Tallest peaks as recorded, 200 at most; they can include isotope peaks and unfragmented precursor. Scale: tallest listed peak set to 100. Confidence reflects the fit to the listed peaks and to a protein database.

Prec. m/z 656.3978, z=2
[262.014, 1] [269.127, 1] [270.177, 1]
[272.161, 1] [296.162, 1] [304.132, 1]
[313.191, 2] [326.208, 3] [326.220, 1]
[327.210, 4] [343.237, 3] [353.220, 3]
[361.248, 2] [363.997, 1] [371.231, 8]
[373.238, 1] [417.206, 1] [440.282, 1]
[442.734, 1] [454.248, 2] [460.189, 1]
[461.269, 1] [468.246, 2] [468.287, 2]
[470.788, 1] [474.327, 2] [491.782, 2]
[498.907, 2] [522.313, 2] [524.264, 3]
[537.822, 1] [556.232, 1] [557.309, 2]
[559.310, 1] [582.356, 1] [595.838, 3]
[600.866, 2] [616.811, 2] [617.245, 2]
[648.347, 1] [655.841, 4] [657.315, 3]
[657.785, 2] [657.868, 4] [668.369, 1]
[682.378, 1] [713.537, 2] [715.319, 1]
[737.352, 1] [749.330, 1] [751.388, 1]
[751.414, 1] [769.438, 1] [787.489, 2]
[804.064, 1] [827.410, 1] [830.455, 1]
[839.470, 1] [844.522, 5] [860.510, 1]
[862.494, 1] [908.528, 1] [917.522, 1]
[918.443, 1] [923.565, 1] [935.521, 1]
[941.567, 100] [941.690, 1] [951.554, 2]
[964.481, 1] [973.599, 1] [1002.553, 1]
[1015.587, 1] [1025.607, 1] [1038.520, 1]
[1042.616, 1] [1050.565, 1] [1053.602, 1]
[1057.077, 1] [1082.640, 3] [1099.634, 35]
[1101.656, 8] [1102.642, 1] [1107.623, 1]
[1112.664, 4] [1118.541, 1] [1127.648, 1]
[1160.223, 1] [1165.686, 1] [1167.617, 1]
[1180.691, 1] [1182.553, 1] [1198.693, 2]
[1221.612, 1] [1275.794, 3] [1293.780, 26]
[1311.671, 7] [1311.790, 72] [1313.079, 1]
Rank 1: LVGTPGAELLK[+86.0368]K (confidence 0.85); alternatively LVGTPGAELLKK[+86.0368] (confidence 0.05)
The site of the modification is ambiguous.
Modified residues: hydroxyisobutyrylation on K11
Chemical formula: C60H106N14O18
Calculated mass: 1310.7810 Da
Intensity explained: 62%
Cleavages seen: 9 of 11
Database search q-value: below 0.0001
From protein: Mitogen-activated protein kinase 14 (Mapk14, P47811)
Location: 238-249
Precursor neutral mass: 1310.781 Da
Order taken from the database: A7-L9
Matched peaks for the leading candidate: b3 = 270.177; y2-18 = 343.237; b4-18 = 353.220; y2 = 361.248; b4 = 371.231; PGAEL internal = 468.246; b5 = 468.287; y3 = 474.327; y6 = 787.489; y7 = 844.522; y8-18 = 923.565; y8 = 941.567; b10 = 951.554; y9-17 = 1025.607; y9 = 1042.616; y10 = 1099.634; b11 = 1165.686; y11-18 = 1180.691; y11 = 1198.693; prec = 1311.790

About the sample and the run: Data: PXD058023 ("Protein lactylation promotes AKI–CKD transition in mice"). The sample originates from Mus musculus. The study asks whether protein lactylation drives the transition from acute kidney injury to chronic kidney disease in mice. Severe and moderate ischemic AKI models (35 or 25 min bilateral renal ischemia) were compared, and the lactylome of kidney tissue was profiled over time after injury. The sample: material: kidney. Digestion protease: trypsin. Measurements were performed with timsTOF Pro as the instrument. Note that fragments of known charge are reported as if singly charged.